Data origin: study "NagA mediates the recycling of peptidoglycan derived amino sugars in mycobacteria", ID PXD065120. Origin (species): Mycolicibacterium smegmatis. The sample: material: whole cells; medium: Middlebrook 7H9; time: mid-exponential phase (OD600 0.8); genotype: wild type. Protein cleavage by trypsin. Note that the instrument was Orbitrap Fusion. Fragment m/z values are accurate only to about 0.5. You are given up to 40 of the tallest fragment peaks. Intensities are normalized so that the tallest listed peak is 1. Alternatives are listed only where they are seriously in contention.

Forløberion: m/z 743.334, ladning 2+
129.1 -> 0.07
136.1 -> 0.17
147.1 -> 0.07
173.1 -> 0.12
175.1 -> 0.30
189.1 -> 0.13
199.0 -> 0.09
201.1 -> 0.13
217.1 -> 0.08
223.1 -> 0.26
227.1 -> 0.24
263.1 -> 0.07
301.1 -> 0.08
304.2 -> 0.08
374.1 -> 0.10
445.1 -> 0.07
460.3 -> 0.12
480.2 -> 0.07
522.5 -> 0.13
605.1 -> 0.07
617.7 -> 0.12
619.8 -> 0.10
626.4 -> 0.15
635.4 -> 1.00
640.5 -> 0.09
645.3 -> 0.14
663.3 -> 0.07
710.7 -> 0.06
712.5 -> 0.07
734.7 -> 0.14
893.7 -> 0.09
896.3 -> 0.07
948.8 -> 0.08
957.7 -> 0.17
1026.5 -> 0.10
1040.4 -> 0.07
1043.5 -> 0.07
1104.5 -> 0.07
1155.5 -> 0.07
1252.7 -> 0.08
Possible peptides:
- SEPEFAYSDRER, 99%
PTMs: none
Formula: C63H92N18O24
Calculated monoisotopic mass: 1484.6532 Da
Matched intensity: 53%
Bonds covered: 6 of 11
Taxon: Mycolicibacterium smegmatis
Neutral mass: 1484.653 Da
Peaks accounted for: [(635.4, "y(10)^2+"), (175.1, "y(1)"), (136.1, "Imm-Y"), (626.4, "y(10)-H2O^2+"), (645.3, "y(5)-NH3"), (522.5, "y(8)^2+"), (189.1, "a(2)"), (460.3, "y(3)"), (1026.5, "b(9)"), (199.0, "b(2)-H2O"), (1252.7, "y(10)-NH3"), (217.1, "b(2)"), (304.2, "y(2)"), (1155.5, "y(9)-NH3"), (896.3, "y(7)"), (1043.5, "y(8)")]